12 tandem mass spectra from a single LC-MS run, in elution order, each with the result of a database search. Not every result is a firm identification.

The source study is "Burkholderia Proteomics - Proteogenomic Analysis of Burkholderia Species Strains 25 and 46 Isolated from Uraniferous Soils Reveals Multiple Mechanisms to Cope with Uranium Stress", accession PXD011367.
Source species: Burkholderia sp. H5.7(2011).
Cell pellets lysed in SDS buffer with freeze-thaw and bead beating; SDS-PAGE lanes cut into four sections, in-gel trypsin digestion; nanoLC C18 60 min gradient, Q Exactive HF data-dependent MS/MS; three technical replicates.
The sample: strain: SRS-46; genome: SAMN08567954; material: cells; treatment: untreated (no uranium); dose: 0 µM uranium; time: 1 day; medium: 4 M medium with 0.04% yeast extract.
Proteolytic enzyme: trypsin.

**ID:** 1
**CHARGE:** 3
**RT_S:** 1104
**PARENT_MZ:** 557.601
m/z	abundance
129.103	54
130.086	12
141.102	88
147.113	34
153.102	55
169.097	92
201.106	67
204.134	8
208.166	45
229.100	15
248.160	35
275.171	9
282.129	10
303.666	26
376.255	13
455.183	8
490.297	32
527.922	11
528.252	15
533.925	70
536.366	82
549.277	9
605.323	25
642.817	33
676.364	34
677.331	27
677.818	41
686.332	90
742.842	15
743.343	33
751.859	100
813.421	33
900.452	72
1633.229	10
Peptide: APMSGNNVSHAN[Deamidated]NKTK - 90%; APMSGNNVSHANN[Deamidated]KTK - 5%
The fragments leave the site open.
Neutral mass: 1669.781 Da
Ions assigned under the best match: [(129.103, "y1-H2O"), (130.086, "y1-NH3"), (141.102, "a2"), (147.113, "y1"), (169.097, "b2"), (201.106, "int. PM-CO"), (229.100, "int. PM"), (248.160, "y2"), (282.129, "b3-H2O"), (376.255, "y3"), (490.297, "y4"), (533.925, "y15³⁺"), (605.323, "y5"), (642.817, "y12²⁺"), (676.364, "y6"), (677.331, "y13-H2O²⁺"), (677.818, "y13-NH3²⁺"), (686.332, "y13²⁺"), (742.842, "y14-H2O²⁺"), (743.343, "y14-NH3²⁺"), (751.859, "y14²⁺"), (813.421, "y7"), (900.452, "y8")]

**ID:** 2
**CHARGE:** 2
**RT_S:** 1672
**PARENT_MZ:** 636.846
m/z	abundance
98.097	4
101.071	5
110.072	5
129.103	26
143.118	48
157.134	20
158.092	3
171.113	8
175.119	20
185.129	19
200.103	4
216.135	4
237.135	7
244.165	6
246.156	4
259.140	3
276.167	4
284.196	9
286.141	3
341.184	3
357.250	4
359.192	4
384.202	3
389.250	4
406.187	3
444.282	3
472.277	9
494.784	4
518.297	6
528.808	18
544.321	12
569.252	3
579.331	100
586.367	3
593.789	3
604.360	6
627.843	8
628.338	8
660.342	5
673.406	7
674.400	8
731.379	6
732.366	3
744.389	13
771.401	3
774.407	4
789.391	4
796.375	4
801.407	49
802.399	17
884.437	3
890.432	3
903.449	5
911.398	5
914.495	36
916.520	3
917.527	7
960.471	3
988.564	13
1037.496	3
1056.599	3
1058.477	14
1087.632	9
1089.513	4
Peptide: DTK[Methyl]LGPEEITR - 90%
Neutral mass: 1271.677 Da
Ions assigned: [(143.118, "int. LG-CO"), (158.092, "y1-NH3"), (171.113, "int. LG"), (175.119, "y1"), (244.165, "int. TK[Methyl]"), (259.140, "y2-NH3"), (276.167, "y2"), (341.184, "b3-H2O"), (357.250, "int. TK[Methyl]L"), (359.192, "b3"), (389.250, "y3"), (444.282, "a4"), (472.277, "b4"), (518.297, "y4"), (528.808, "y9²⁺"), (579.331, "y10²⁺"), (627.843, "precursor-H2O²⁺"), (744.389, "y6"), (801.407, "y7"), (884.437, "b8"), (914.495, "y8"), (1056.599, "y9")]

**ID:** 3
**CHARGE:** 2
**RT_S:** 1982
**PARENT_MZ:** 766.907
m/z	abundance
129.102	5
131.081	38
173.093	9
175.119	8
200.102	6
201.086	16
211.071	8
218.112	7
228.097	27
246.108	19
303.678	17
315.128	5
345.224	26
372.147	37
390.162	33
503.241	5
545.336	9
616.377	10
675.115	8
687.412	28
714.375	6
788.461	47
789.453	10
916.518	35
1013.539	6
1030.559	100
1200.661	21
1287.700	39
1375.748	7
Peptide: [Carbamidomethyl]-TSSGINQTAATVGLR - 70%
Neutral mass: 1531.799 Da
Ions assigned: [(131.081, "a1"), (173.093, "int. TA"), (175.119, "y1"), (218.112, "a2"), (228.097, "b2-H2O"), (246.108, "b2"), (315.128, "b3-H2O"), (345.224, "y3"), (372.147, "b4-H2O"), (390.162, "b4"), (503.241, "b5"), (545.336, "y5"), (616.377, "y6"), (687.412, "y7"), (788.461, "y8"), (916.518, "y9"), (1013.539, "y10-NH3"), (1030.559, "y10"), (1200.661, "y12"), (1287.700, "y13")]

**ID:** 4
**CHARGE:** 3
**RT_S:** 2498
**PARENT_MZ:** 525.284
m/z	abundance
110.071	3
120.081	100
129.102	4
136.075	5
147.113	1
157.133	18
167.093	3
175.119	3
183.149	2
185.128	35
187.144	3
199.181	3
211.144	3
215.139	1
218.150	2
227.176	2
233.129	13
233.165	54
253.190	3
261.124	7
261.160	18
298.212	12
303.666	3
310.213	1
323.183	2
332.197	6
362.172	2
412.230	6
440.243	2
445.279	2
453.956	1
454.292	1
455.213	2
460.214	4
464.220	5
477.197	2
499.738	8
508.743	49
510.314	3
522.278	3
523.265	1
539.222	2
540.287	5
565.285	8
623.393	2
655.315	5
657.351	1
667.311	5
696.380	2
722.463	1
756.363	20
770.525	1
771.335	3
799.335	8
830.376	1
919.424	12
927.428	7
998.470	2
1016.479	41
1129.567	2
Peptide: FLALLPYTDQH[Carbamidomethyl]KA - 75%
Neutral mass: 1572.830 Da
Ions assigned: [(110.071, "immonium H"), (120.081, "immonium F"), (136.075, "immonium Y"), (157.133, "int. LA-CO"), (183.149, "int. LP-CO"), (185.128, "int. LA"), (199.181, "int. LL-CO"), (211.144, "int. LP"), (218.150, "y2"), (227.176, "int. LL"), (233.129, "int. PY-CO"), (233.165, "a2"), (261.124, "int. PY"), (261.160, "b2"), (298.212, "int. LAL"), (323.183, "int. H[Carbamidomethyl]K"), (332.197, "b3"), (362.172, "int. PYT"), (412.230, "y3"), (445.279, "b4"), (460.214, "y7²⁺"), (477.197, "int. PYTD"), (499.738, "y8-H2O²⁺"), (508.743, "y8²⁺"), (522.278, "y4-H2O"), (523.265, "y4-NH3"), (539.222, "int. TDQH[Carbamidomethyl]"), (540.287, "y4"), (565.285, "y9²⁺"), (655.315, "y5"), (657.351, "y11²⁺"), (756.363, "y6"), (799.335, "int. PYTDQH[Carbamidomethyl]"), (919.424, "y7"), (998.470, "y8-H2O"), (1016.479, "y8"), (1129.567, "y9")]

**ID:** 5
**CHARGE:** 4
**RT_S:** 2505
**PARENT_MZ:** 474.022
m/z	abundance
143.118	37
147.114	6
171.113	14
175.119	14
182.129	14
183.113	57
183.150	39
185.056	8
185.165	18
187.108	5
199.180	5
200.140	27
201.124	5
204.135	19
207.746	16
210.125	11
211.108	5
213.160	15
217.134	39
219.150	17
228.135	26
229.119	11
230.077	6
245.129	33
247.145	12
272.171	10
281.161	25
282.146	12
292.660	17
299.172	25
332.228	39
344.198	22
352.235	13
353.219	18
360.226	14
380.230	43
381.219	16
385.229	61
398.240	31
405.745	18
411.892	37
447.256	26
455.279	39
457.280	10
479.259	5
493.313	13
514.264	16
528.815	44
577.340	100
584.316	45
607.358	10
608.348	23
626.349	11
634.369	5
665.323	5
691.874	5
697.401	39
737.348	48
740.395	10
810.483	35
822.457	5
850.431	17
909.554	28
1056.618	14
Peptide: QVAVLDNPFVLLHDKK[Carbamidomethyl] - 50%; QVAVLDNPFVLLHDK[Carbamidomethyl]K - 15%
The fragments leave the site open.
Neutral mass: 1892.059 Da
Ions assigned under the best match: [(143.118, "int. VA-CO"), (171.113, "int. VA"), (185.165, "int. VL-CO"), (187.108, "y1-NH3"), (200.140, "a2"), (201.124, "int. LD-CO"), (204.135, "y1"), (210.125, "b2-H2O"), (211.108, "b2-NH3"), (213.160, "int. VL"), (217.134, "int. PF-CO"), (219.150, "int. FV-CO"), (228.135, "b2"), (229.119, "int. LD"), (230.077, "int. DN"), (245.129, "int. PF"), (247.145, "int. FV"), (281.161, "b3-H2O"), (282.146, "b3-NH3"), (292.660, "y4²⁺"), (299.172, "b3"), (332.228, "y2"), (344.198, "int. PFV"), (360.226, "int. FVL"), (380.230, "b4-H2O"), (385.229, "y9³⁺"), (398.240, "b4"), (405.745, "y6²⁺"), (447.256, "y3"), (455.279, "y7²⁺"), (457.280, "int. PFVL"), (479.259, "int. LLHD"), (493.313, "b5-H2O"), (528.815, "y8²⁺"), (577.340, "y9²⁺"), (584.316, "y4"), (626.349, "b6"), (634.369, "y10²⁺"), (691.874, "y11²⁺"), (697.401, "y5"), (740.395, "b7"), (810.483, "y6"), (909.554, "y7"), (1056.618, "y8")]

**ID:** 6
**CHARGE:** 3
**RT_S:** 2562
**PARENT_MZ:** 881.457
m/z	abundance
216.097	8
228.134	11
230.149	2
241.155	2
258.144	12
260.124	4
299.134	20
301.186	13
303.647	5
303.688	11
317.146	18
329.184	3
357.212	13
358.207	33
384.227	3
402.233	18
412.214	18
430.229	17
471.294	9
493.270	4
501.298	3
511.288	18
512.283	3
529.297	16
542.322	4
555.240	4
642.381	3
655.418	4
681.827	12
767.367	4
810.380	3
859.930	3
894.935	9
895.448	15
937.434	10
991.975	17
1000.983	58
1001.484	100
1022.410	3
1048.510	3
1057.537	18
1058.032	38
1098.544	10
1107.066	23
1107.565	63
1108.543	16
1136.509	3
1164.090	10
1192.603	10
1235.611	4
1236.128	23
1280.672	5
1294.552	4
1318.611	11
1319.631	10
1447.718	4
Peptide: TASGIVIPDAAAEKPDQGEVLAIGPGK with a potassium ion in place of a proton (+37.956 Da) (unlocalised) - 90%
Neutral mass: 2641.349 Da
Ions assigned: [(216.097, "int. ASG"), (258.144, "int. SGI"), (260.124, "b3"), (299.134, "b4-H2O"), (301.186, "y3"), (317.146, "b4"), (329.184, "int. ASGI"), (357.212, "int. SGIV"), (358.207, "y4"), (402.233, "a5"), (412.214, "b5-H2O"), (430.229, "b5"), (471.294, "y5"), (501.298, "a6"), (511.288, "b6-H2O"), (529.297, "b6"), (542.322, "y6"), (642.381, "b7"), (655.418, "y7"), (681.827, "b14²⁺"), (894.935, "y18²⁺"), (991.975, "y20-H2O²⁺"), (1000.983, "y20²⁺"), (1001.484, "y20²⁺ 13C"), (1048.510, "y21-H2O²⁺"), (1057.537, "y21²⁺"), (1058.032, "y21²⁺ 13C"), (1098.544, "y22-NH3²⁺"), (1107.066, "y22²⁺"), (1235.611, "y25²⁺"), (1280.672, "y13")]

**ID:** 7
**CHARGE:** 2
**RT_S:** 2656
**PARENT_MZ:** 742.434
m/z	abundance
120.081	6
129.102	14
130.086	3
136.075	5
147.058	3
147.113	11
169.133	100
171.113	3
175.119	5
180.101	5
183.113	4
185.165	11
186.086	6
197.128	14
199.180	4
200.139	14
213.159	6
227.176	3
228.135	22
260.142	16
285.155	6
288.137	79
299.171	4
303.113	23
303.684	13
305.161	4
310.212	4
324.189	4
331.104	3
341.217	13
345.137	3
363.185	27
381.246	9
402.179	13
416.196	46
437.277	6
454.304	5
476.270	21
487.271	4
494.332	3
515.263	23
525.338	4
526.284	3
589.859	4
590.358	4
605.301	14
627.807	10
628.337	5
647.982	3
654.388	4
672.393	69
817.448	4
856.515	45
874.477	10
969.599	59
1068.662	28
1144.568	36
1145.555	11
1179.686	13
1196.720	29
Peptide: [Carbamyl]-LMQVLLAPVISEK - 85%
Neutral mass: 1482.853 Da
Ions assigned: [(129.102, "a1"), (130.086, "y1-NH3"), (147.113, "y1"), (169.133, "int. PV-CO"), (185.165, "int. VL-CO"), (197.128, "int. PV"), (199.180, "int. LL-CO"), (200.139, "int. QV-CO"), (213.159, "int. VL"), (227.176, "int. LL"), (228.135, "int. QV"), (260.142, "a2"), (288.137, "b2"), (310.212, "int. PVI"), (341.217, "int. QVL"), (363.185, "y3"), (381.246, "int. LAPV"), (416.196, "b3"), (454.304, "int. QVLL"), (476.270, "y4"), (487.271, "a4"), (515.263, "b4"), (526.284, "int. PVISE"), (589.859, "y11-H2O²⁺"), (590.358, "y11-NH3²⁺"), (654.388, "y6-H2O"), (672.393, "y6"), (856.515, "y8"), (969.599, "y9"), (1068.662, "y10"), (1179.686, "y11-NH3"), (1196.720, "y11")]

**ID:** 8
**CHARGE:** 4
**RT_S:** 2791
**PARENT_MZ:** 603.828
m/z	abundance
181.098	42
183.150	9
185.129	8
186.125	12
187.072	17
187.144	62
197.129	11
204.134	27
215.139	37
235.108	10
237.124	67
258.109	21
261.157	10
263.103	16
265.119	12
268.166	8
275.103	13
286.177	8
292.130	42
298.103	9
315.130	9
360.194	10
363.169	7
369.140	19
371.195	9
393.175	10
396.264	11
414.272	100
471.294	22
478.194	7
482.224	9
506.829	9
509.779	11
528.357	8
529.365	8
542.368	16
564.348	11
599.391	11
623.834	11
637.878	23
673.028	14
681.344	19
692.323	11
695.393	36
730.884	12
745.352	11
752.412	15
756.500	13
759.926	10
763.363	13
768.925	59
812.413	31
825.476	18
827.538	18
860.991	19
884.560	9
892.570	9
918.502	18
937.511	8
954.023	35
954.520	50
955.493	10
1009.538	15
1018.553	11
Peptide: ITYQADALFDFDK[Carbamidomethyl]ATLKPLGK - 45%; ITYQADALFDFD[Carbamidomethyl]KATLKPLGK - 25%
The fragments leave the site open.
Neutral mass: 2411.283 Da
Ions assigned under the best match: [(185.129, "int. AL"), (186.125, "y2-H2O"), (187.072, "int. AD"), (187.144, "a2"), (197.129, "b2-H2O"), (204.134, "y2"), (215.139, "b2"), (235.108, "int. FD-CO"), (237.124, "int. TY-CO"), (258.109, "int. ADA"), (263.103, "int. FD"), (265.119, "int. TY"), (268.166, "int. PLG"), (286.177, "int. ATL"), (292.130, "int. YQ"), (315.130, "int. QAD"), (360.194, "b3-H2O"), (363.169, "int. YQA"), (371.195, "int. ADAL"), (393.175, "int. TYQ"), (396.264, "y4-H2O"), (414.272, "y4"), (471.294, "int. K[Carbamidomethyl]ATL"), (478.194, "int. YQAD"), (506.829, "y9²⁺"), (542.368, "y5"), (564.348, "y10²⁺"), (637.878, "y11²⁺"), (692.323, "b6"), (695.393, "y12²⁺"), (745.352, "b7-H2O"), (756.500, "y7"), (759.926, "y13-H2O²⁺"), (763.363, "b7"), (768.925, "y13²⁺"), (825.476, "y14²⁺"), (827.538, "y8"), (860.991, "y15²⁺"), (918.502, "y16²⁺"), (954.023, "y17²⁺"), (954.520, "y17²⁺ 13C"), (1009.538, "y18-NH3²⁺")]

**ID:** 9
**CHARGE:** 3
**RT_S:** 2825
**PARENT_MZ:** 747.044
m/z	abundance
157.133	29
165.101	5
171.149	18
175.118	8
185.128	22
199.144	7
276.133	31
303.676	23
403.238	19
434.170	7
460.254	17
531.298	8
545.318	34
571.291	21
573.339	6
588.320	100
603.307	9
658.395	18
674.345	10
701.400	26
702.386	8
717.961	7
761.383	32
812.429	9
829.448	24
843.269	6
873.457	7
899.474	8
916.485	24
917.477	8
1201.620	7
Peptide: AIFQLENGFDSTSGALGQGK[Carbamyl]R - 90%
Neutral mass: 2238.110 Da
Ions assigned: [(157.133, "a2"), (165.101, "y2-NH3²⁺"), (175.118, "y1"), (185.128, "b2"), (276.133, "int. FQ"), (403.238, "y3"), (460.254, "b4"), (531.298, "y4"), (571.291, "y5-NH3"), (573.339, "b5"), (588.320, "y5"), (701.400, "y6"), (702.386, "b6"), (812.429, "y8-NH3"), (829.448, "y8"), (873.457, "b8"), (899.474, "y9-NH3"), (916.485, "y9")]

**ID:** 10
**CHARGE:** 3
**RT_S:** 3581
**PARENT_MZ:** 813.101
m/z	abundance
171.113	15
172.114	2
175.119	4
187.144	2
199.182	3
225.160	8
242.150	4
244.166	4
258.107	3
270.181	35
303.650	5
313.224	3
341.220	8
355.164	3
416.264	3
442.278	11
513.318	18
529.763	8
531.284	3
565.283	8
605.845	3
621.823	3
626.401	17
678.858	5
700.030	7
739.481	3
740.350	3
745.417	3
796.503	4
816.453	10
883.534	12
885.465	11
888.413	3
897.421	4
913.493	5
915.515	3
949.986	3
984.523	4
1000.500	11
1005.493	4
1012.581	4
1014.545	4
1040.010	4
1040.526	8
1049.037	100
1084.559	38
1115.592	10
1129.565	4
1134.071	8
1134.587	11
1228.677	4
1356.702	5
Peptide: GLVAPVEFIQFAEESGLIAPLGR plus an aluminium ion in place of three protons (+23.958 Da), site not determined - 90%
Neutral mass: 2436.281 Da
Ions assigned: [(171.113, "b2"), (175.119, "y1"), (242.150, "int. IQ"), (270.181, "b3"), (313.224, "a4"), (341.220, "b4"), (442.278, "y4"), (513.318, "y5"), (626.401, "y6"), (739.481, "y7"), (796.503, "y8"), (883.534, "y9"), (1000.500, "y18²⁺"), (1012.581, "y10"), (1040.010, "y19-H2O²⁺"), (1040.526, "y19-NH3²⁺"), (1049.037, "y19²⁺"), (1084.559, "y20²⁺"), (1134.071, "y21²⁺")]

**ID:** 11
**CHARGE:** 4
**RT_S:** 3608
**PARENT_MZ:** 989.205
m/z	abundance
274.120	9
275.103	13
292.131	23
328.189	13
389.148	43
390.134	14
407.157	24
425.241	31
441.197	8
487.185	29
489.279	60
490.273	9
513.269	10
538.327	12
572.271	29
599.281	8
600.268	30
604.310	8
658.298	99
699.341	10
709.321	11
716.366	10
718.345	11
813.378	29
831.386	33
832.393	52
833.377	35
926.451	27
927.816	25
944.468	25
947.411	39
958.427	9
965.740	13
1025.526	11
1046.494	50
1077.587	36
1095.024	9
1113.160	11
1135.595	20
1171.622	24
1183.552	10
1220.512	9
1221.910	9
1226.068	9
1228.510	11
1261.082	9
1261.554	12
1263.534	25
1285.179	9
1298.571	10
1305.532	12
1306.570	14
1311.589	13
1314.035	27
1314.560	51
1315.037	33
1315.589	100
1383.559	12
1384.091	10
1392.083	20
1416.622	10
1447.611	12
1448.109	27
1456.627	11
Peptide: QYDPIVDLVQGVTADNYFGSVFATPGDVDNNDNSLR with a potassium ion in place of a proton (+37.956 Da) (unlocalised) - 40%
Neutral mass: 3952.791 Da
Ions assigned: [(274.120, "b2-H2O"), (275.103, "b2-NH3"), (292.131, "b2"), (328.189, "int. IVD"), (389.148, "b3-H2O"), (390.134, "b3-NH3"), (407.157, "b3"), (425.241, "int. DPIV"), (487.185, "b4-NH3"), (489.279, "y4"), (538.327, "int. PIVDL"), (599.281, "b5-H2O"), (600.268, "b5-NH3"), (604.310, "y5"), (658.298, "y12²⁺"), (699.341, "b6-NH3"), (716.366, "b6"), (718.345, "y6"), (813.378, "b7-H2O"), (831.386, "b7"), (832.393, "y7"), (926.451, "b8-H2O"), (944.468, "b8"), (947.411, "y8"), (1025.526, "b9-H2O"), (1046.494, "y9"), (1171.622, "b10"), (1263.534, "y23²⁺"), (1298.571, "y12-NH3"), (1305.532, "y24-NH3²⁺"), (1314.035, "y24²⁺"), (1315.589, "y12"), (1392.083, "y26²⁺"), (1416.622, "y13"), (1447.611, "y27-NH3²⁺"), (1448.109, "y27-NH3²⁺ 13C")]

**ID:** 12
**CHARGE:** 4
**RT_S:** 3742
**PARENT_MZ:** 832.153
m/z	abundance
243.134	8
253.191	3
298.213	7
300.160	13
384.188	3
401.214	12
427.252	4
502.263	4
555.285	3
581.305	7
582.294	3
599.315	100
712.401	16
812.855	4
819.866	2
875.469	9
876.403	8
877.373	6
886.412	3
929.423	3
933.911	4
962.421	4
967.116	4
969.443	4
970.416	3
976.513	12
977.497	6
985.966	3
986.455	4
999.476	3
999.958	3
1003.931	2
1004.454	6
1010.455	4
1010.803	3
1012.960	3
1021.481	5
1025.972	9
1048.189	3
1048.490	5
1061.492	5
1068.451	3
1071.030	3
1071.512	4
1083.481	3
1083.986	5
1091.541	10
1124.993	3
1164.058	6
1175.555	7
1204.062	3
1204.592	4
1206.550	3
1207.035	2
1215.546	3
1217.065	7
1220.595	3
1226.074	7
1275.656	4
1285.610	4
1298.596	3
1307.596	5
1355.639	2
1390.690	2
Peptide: LALEGDTGELGEVAIMNLADALDTYIPTPER + a calcium ion in place of two protons (+37.947 Da) (site open) - 90%
Neutral mass: 3324.583 Da
Ions assigned: [(243.134, "int. LE"), (298.213, "b3"), (300.160, "y5²⁺"), (384.188, "y3-NH3"), (401.214, "y3"), (427.252, "b4"), (502.263, "y4"), (581.305, "y5-H2O"), (582.294, "y5-NH3"), (712.401, "y6"), (875.469, "y7"), (886.412, "b9"), (929.423, "y16²⁺"), (976.513, "y8"), (985.966, "y17²⁺"), (1012.960, "y18-NH3²⁺"), (1021.481, "y18²⁺"), (1071.030, "y19²⁺"), (1091.541, "y9"), (1164.058, "y21²⁺"), (1220.595, "y22²⁺"), (1275.656, "y11"), (1355.639, "y25-NH3²⁺")]